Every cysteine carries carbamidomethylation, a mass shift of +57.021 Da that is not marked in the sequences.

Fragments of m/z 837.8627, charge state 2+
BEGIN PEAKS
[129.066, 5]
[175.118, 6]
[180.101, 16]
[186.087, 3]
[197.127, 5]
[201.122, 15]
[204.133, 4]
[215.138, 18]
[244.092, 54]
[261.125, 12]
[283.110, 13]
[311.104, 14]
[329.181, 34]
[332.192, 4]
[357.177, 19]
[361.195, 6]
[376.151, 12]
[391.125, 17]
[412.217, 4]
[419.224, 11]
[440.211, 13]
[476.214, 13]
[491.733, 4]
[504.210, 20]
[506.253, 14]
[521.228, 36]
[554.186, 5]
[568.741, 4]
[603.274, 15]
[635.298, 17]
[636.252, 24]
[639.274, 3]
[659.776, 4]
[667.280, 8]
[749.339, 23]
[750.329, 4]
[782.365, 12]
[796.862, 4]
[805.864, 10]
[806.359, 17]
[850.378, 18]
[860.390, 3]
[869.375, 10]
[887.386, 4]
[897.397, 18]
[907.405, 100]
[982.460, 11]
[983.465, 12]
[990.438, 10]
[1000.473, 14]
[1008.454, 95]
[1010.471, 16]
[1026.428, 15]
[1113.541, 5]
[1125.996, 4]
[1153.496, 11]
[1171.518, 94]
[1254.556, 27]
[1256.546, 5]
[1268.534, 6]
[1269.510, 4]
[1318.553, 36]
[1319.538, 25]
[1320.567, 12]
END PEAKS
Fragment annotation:
y1 +R: 175.12
y2 +W: 361.20
y3 +C: 521.23
y4 +D: 636.25
y5 +L: 749.34
y6 +T: 850.38
y7 +G: 907.41
y8 +T: 1008.45
y9 +Y: 1171.52
b4: 504.21
b5 +Y: 667.28
y8-H2O: 990.44
y9-H2O: 1153.50
a4: 476.21
a5: 639.27
TL-H2O internal: 197.13
TL internal: 215.14
Suggested sequence: (carb)-TDIMYTGTLDCWR
Assignment confidence: 0.95
Next best: none
Chemical formula: C71H107N19O24S2
Theoretical neutral mass: 1673.7178 Da
Error: -4.1 ppm
Matched intensity: 46%
Protein: ADP/ATP translocase 2 (SLC25A5, P05141)
Location: 247-259
Protein's organism: Homo sapiens
Neutral mass: 1673.711 Da

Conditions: The biological material was derived from Homo sapiens. MS/MS fragmentation: HCD.